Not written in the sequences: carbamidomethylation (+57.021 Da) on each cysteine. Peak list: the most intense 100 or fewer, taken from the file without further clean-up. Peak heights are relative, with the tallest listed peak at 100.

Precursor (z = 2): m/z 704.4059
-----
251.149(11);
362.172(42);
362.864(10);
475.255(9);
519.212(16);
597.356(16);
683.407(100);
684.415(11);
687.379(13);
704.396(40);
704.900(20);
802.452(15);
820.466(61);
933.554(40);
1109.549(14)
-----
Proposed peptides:
  VDFILHPLATGPK (90%)
Chemical formula: C67H106N16O17
Precursor mass error: +3.6 ppm
Share of listed intensity explained: 73%
Bonds covered: 5 of 12
Protein match: Carboxypeptidase Z (Cpz, Q8R4V4)
Residues whose order the peaks leave open: V1-D2, P7-K13
Labelled peaks: 251.149 int. LH; 362.172 b3; 475.255 b4; 597.356 y11++; 683.407 y7; 684.415 y7 isotope; 802.452 y8-H2O; 820.466 y8; 933.554 y9

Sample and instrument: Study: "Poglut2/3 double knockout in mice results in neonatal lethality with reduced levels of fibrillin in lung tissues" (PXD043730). Material from Mus musculus was analysed. Digestion protease: trypsin. Which instrument and fragmentation? Q Exactive and HCD.